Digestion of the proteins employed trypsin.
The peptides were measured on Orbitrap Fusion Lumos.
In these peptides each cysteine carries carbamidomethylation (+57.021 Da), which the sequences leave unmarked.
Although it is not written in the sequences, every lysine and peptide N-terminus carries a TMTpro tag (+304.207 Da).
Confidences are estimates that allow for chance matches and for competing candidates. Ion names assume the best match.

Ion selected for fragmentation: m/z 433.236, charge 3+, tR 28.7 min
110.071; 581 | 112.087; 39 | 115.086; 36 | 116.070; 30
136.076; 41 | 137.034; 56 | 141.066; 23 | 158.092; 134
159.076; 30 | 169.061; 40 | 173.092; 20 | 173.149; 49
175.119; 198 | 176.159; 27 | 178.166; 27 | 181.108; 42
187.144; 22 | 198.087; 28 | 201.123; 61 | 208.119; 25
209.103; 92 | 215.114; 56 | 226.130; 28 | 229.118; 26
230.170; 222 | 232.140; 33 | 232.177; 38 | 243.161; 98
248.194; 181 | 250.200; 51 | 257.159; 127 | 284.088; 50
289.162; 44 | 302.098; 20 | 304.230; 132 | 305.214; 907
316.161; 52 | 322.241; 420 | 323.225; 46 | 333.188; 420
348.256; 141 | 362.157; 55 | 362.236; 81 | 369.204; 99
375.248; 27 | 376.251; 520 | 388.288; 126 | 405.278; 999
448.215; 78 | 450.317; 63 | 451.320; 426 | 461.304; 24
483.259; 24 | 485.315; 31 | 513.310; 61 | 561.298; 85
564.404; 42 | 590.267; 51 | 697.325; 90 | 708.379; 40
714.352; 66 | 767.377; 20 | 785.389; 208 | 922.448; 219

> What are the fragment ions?
y1 +R (175.119); y2 +G (232.140); y3 +T (333.188); y4 +D (448.215); y5 +L (561.298); y6 +H[+15.9949] (714.352); y7 +A (785.389); y8 +H (922.448); b1 +A (376.251); b2 +H (513.310); b2(2+) (257.159); b4(2+) +AH[+15.9949] (369.204); b6(2+) +LD (483.259); y1-17 (158.092); y2-17 (215.114); y3-17 (316.161); y6-17 (697.325); y7-18 (767.377); a1 (348.256); a2 (485.315); int. HAH[+15.9949] (362.157); immonium H (110.071); immonium R-17 (112.087); tag ion (305.214)

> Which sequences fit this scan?
AHAH[+15.9949]LDTGR (confidence 90%)

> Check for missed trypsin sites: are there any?
There are none.

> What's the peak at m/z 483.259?
m/z 483.259 represents b6(2+), namely the first 6 residues (AHAHLD), charge 2+.

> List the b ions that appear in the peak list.
b1, b2, b4 and b6.